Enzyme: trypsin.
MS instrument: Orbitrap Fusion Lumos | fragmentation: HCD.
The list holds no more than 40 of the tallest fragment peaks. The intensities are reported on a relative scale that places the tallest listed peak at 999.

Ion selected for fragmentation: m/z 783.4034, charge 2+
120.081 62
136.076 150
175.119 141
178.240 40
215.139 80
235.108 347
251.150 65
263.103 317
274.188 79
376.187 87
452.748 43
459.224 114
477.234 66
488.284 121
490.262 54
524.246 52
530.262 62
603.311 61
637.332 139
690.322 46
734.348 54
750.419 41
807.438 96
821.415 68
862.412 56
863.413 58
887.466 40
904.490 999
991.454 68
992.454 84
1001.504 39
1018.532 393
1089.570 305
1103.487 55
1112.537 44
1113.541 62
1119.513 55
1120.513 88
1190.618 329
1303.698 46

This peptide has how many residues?
A total of 14 residues.

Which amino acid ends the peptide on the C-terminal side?
Arginine [R].

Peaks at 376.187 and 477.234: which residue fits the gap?
For a gap of 101.047, the match is threonine (T), with residue mass 101.048.

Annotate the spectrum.
y1 = 175.12; y2 = 274.19; y4 = 490.26; y5 = 637.33; y6 = 750.42; y7 = 807.44; y8 = 904.49; y8++ = 452.75; y9 = 1018.53; y10 = 1089.57; y11 = 1190.62; y12 = 1303.70; b2 = 263.10; b3 = 376.19; b4 = 477.23; y8-NH3 = 887.47; y9-NH3 = 1001.50; b4-H2O = 459.22; b5-H2O = 530.26; a2 = 235.11; int(LT) = 215.14; F immonium = 120.08

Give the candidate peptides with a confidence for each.
DFLTANPGIFSEVR
Estimated confidence: confident
Apparently also in the isolation window: LHTGDPSLYGAIQEQMDALER (3+), giving b2 = 251.15; y4 = 488.28; b5 = 524.25; y5 = 603.31; y6 = 734.35; b8 = 821.42; y7 = 862.41; y8 = 991.45; b11 = 1112.54; y9 = 1119.51